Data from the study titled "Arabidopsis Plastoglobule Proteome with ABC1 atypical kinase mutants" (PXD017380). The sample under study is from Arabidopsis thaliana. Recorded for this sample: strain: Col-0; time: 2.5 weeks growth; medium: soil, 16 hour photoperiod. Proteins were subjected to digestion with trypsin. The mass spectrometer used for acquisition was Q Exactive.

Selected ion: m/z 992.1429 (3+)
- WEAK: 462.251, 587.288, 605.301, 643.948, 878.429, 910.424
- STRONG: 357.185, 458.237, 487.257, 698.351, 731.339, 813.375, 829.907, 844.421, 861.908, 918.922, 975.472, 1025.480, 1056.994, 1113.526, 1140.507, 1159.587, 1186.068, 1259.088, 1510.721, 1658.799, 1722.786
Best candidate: LGADTFGSLYLNPDGM[+15.9949]FPNHIPNPENK
Confidence: probable, 90%
PTMs: oxidation on M16 | Theoretical neutral mass: 2973.3967 Da | Share of listed intensity explained: 86% | Neutral mass: 2973.407 Da | Residues whose order the peaks leave open: L1-T5, G7-S8, G15-F17, P18-I21, P22-N23, P24-K27
Explained peaks:
- 698.351: y6
- 1722.786: y15
- 861.908: y15^2+
- 918.922: y16^2+
- 1159.587: y10
- 1056.994: y18^2+
- 487.257: y4
- 1259.088: y22^2+
- 1658.799: y15-CH4SO
- 1025.480: b10
- 1510.721: y13
- 1113.526: y19^2+
- 829.907: y15-CH4SO^2+
- 731.339: b8-H2O
- 975.472: y17^2+
- 813.375: y14^2+
- 844.421: b9-H2O
- 605.301: b6
- 910.424: y16-NH3^2+
- 587.288: b6-H2O